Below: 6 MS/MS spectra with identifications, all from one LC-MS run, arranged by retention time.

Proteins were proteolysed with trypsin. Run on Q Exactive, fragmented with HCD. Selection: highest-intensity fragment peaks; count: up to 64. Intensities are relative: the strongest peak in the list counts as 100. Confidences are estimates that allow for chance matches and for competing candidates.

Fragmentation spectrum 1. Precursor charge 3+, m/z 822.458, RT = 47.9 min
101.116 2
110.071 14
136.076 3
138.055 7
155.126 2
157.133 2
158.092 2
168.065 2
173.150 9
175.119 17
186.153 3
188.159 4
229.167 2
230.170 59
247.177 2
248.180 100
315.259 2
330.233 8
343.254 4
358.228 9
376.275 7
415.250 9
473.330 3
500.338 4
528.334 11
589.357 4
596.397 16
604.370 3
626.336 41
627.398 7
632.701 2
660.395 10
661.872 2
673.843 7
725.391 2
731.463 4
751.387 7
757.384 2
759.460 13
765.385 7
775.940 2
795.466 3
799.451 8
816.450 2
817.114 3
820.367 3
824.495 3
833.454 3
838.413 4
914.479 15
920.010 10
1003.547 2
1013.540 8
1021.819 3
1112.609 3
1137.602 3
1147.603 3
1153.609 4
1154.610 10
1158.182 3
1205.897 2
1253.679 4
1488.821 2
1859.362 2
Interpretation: [TMT6plex]-QGLVGDDVVVVSPDHGGVTRAR as its M+3 isotope
Probability correct: 90%
Peaks accounted for:
110.071: imm. H
158.092: y1-NH3
175.119: y1
230.170: whole tag
330.233: a1
358.228: b1
415.250: b2
500.338: a3
528.334: b3
626.336: y12++
627.398: b4
725.391: y14++
799.451: b6
914.479: b7
1013.540: b8
1112.609: b9

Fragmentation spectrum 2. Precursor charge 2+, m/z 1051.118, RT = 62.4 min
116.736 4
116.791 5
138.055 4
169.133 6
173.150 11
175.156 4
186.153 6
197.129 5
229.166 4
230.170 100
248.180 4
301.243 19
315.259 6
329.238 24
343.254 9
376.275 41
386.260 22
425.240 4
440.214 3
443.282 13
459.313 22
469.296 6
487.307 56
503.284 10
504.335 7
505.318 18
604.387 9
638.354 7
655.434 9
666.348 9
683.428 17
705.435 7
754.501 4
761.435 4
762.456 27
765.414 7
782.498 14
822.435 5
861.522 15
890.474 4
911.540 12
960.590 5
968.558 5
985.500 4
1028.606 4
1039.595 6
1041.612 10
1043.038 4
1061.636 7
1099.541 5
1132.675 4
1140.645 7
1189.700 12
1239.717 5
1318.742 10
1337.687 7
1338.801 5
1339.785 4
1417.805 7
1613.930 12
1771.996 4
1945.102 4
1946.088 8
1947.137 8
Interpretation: [TMT6plex]-VGTPVVEGATVVGTVEK[TMT6plex] as its M+1 isotope
Probability correct: 99%
Peaks accounted for:
169.133: int PV-CO
197.129: int PV
230.170: whole tag
301.243: a1
329.238: b1
376.275: y1
386.260: b2
425.240: int PVVE
459.313: a3
469.296: b3-H2O
487.307: b3
505.318: y2
604.387: y3
655.434: a5
683.428: b5
705.435: y4
754.501: a6
762.456: y5
782.498: b6
861.522: y6
911.540: b7
960.590: y7
968.558: b8
1039.595: b9
1041.612: precursor-H2O++
1061.636: y8
1132.675: y9
1140.645: b10
1189.700: y10
1239.717: b11
1318.742: y11
1417.805: y12
1613.930: y14
1771.996: y16

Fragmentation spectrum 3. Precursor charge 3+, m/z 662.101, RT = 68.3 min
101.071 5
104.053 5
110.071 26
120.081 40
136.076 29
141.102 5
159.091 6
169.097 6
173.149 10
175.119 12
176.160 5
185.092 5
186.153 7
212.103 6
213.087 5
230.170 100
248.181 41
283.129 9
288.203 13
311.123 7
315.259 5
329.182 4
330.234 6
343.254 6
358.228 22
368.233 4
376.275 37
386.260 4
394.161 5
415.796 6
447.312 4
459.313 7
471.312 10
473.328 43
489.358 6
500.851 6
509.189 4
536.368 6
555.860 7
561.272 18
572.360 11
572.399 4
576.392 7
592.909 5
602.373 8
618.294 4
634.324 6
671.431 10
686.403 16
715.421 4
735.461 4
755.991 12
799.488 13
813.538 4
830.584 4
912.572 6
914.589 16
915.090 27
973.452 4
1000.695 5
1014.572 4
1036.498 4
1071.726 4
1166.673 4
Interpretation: [TMT6plex]-QITNILAGIK[TMT6plex]PK[TMT6plex] as its M+1 isotope
Probability correct: 99%
Peaks accounted for:
101.071: imm. Q
230.170: whole tag
329.182: int ITN
330.234: a1
358.228: b1
376.275: y1
415.796: y3++
471.312: b2
473.328: y2
500.851: y5++
536.368: y6++
572.360: b3
592.909: y7++
686.403: b4
755.991: b10++
799.488: b5
813.538: y11++
830.584: y3
912.572: b6
1000.695: y5
1071.726: y6

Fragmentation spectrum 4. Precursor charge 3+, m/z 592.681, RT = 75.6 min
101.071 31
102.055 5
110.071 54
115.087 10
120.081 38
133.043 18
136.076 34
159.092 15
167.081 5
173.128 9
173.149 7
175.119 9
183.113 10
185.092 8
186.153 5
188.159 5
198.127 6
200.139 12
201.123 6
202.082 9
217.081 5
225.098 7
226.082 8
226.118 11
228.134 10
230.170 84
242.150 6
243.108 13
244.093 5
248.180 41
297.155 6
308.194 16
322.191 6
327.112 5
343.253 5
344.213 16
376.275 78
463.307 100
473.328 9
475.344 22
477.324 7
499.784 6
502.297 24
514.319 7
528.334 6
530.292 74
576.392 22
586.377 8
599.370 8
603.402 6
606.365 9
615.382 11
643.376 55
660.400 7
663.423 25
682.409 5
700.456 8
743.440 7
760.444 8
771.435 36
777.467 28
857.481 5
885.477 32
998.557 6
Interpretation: [TMT6plex]-GGWLQNLNSLSK[TMT6plex] as its M+1 isotope
Probability correct: 99%
Peaks accounted for:
101.071: imm. Q
159.092: imm. W
173.128: int SL-CO
183.113: int SL-H2O
200.139: int NL-CO
201.123: int SL
202.082: int NS
228.134: int NL
230.170: whole tag
242.150: int LQ
243.108: int QN
344.213: b2
376.275: y1
463.307: y2
502.297: a3
530.292: b3
576.392: y3
615.382: a4
643.376: b4
663.423: y4
743.440: a5
760.444: y5-NH3
771.435: b5
777.467: y5
857.481: a6
885.477: b6
998.557: b7

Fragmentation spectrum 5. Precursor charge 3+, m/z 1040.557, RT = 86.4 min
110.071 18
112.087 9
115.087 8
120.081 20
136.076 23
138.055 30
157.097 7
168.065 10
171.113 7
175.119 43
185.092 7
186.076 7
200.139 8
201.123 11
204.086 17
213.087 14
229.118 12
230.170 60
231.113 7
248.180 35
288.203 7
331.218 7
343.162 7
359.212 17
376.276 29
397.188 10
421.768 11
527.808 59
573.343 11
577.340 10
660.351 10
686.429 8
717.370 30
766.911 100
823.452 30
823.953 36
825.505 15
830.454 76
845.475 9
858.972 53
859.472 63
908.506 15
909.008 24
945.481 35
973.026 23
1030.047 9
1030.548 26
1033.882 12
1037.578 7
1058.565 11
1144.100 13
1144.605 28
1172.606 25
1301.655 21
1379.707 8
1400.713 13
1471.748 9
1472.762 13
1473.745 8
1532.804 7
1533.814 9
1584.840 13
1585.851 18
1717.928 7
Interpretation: [TMT6plex]-ETILRPDVTYDLAVENIDIGGPSMLR as its M+3 isotope
Probability correct: 99%
Peaks accounted for:
112.087: imm. R-NH3
136.076: imm. Y
157.097: int PS-CO
171.113: int AV
175.119: y1
185.092: int PS
201.123: int VT
213.087: int PD
229.118: int DL
230.170: whole tag
288.203: y2
331.218: a1
343.162: int VEN
359.212: b1
421.768: b5++
527.808: b7++
573.343: b3
577.340: b8++
660.351: y6
686.429: b4
717.370: y7
766.911: b11++
823.452: b12++
823.953: b12++ 13C
825.505: b5-NH3
830.454: y8
858.972: b13++
859.472: b13++ 13C
908.506: b14++
909.008: b14++ 13C
945.481: y9
973.026: b15++
1030.047: b16++
1030.548: b16++ 13C
1033.882: precursor-NH3+++
1037.578: b7-NH3
1058.565: y10
1144.100: b18++
1144.605: b18++ 13C
1172.606: y11
1301.655: y12
1400.713: y13
1471.748: y14
1472.762: y14 13C
1532.804: b11
1533.814: b11 13C
1584.840: y15
1585.851: y15 13C

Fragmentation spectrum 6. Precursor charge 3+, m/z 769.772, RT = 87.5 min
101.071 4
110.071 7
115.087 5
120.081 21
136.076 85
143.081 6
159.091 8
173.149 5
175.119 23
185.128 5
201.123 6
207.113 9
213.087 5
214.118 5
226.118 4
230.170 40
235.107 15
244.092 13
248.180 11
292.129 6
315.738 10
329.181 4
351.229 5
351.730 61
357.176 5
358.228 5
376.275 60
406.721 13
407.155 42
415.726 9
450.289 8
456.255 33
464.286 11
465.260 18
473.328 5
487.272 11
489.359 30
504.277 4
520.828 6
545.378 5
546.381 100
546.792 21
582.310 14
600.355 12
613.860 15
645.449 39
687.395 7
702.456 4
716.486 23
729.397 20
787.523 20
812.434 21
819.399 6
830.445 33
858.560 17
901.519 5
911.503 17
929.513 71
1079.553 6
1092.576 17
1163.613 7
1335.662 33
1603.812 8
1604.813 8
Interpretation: [TMT6plex]-QEIETVYAGDIAAAVGLK[TMT6plex] as its M+1 isotope
Probability correct: 99%
Peaks accounted for:
101.071: imm. Q
115.087: int AA-CO
136.076: imm. Y
143.081: int AA
185.128: int IA
201.123: int TV
207.113: int YA-CO
214.118: int AAA
230.170: whole tag
235.107: int YA
244.092: int AGD
292.129: int YAG
357.176: int AGDI
358.228: b1
376.275: y1
407.155: int YAGD
487.272: b2
489.359: y2
546.381: y3
600.355: b3
645.449: y4
716.486: y5
729.397: b4
787.523: y6
812.434: b5-H2O
830.445: b5
858.560: y7
901.519: y16-H2O++
911.503: b6-H2O
929.513: b6
1092.576: b7
1163.613: b8
1335.662: b10